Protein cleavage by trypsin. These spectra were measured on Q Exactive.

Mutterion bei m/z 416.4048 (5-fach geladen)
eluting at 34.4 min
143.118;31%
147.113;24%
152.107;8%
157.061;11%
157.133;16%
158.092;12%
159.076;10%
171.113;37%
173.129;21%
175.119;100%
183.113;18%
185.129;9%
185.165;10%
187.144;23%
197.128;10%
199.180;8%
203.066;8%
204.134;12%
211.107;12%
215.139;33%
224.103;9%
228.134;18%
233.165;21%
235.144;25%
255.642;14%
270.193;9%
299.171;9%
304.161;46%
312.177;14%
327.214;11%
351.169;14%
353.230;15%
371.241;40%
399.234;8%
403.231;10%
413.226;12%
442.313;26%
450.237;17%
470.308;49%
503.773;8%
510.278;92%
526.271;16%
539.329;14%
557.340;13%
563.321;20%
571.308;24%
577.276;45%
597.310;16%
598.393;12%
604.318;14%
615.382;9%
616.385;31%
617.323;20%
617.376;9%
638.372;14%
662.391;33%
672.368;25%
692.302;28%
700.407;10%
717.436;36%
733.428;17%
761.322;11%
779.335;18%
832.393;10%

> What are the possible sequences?
LNAMYDHTM(ox)YALKPTHR
How sure: 0.95
Lower-ranked matches: n/a

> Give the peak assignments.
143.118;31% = ?
147.113;24% = ?
152.107;8% = ?
157.061;11% = ?
157.133;16% = ?
158.092;12% = y1-NH3
159.076;10% = ?
171.113;37% = ?
173.129;21% = ?
175.119;100% = y1
183.113;18% = ?
185.129;9% = ?
185.165;10% = ?
187.144;23% = ?
197.128;10% = ?
199.180;8% = ?
203.066;8% = ?
204.134;12% = ?
211.107;12% = b2-NH3
215.139;33% = ?
224.103;9% = ?
228.134;18% = b2
233.165;21% = ?
235.144;25% = ?
255.642;14% = y4²⁺
270.193;9% = ?
299.171;9% = b3
304.161;46% = ?
312.177;14% = y2
327.214;11% = ?
351.169;14% = ?
353.230;15% = ?
371.241;40% = ?
399.234;8% = ?
403.231;10% = ?
413.226;12% = y3
442.313;26% = ?
450.237;17% = ?
470.308;49% = ?
503.773;8% = ?
510.278;92% = y4
526.271;16% = ?
539.329;14% = ?
557.340;13% = ?
563.321;20% = ?
571.308;24% = ?
577.276;45% = ?
597.310;16% = ?
598.393;12% = ?
604.318;14% = ?
615.382;9% = ?
616.385;31% = ?
617.323;20% = y10²⁺
617.376;9% = ?
638.372;14% = y5
662.391;33% = ?
672.368;25% = ?
692.302;28% = ?
700.407;10% = ?
717.436;36% = ?
733.428;17% = ?
761.322;11% = ?
779.335;18% = ?
832.393;10% = ?